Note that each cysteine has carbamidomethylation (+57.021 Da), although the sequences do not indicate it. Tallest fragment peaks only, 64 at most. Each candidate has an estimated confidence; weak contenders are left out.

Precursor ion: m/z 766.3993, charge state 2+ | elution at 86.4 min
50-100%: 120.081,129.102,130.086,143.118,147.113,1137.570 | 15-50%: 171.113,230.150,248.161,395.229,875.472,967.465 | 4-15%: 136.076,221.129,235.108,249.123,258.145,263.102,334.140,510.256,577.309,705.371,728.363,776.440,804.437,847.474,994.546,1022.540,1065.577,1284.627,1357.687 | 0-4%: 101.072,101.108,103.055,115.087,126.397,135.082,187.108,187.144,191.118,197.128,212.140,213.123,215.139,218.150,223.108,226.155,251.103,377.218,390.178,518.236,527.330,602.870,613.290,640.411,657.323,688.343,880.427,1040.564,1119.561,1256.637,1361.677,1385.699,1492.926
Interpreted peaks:
mz,ion
147.113,y1
248.161,y2
395.229,y3
510.256,y4
657.323,y5
728.363,y6
1361.677,y11
171.113,b2
258.145,b3
577.309,b5
705.371,b6
804.437,b7
875.472,b8
1022.540,b9
1137.570,b10
1284.627,b11
129.102,y1-H2O
130.086,y1-NH3
377.218,y3-H2O
1256.637,y10-H2O
688.343,b6-NH3
1119.561,b10-H2O
143.118,a2
230.150,a3
776.440,a7
847.474,a8
994.546,a9
187.108,int(VS)
221.129,int(FT-CO)
223.108,int(SY-CO)
235.108,int(FD-CO)
249.123,int(FT)
251.103,int(SY)
263.102,int(FD)
334.140,int(AFD)
101.072,Imm-Q
101.108,Imm-K
120.081,Imm-F
136.076,Imm-Y
Sequences that fit:
* AVSYRQVAFDFTK - 99%
Elemental formula: C71H106N18O20
Cleavages seen: 10 of 12
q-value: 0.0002
Protein's organism: Mus musculus

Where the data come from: The sample is from Mus musculus. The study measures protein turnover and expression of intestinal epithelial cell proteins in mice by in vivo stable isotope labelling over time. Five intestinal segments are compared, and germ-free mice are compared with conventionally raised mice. The sample: fraction: SAX fraction pH 11. Digestion enzyme: trypsin. Ion dissociation was performed by HCD.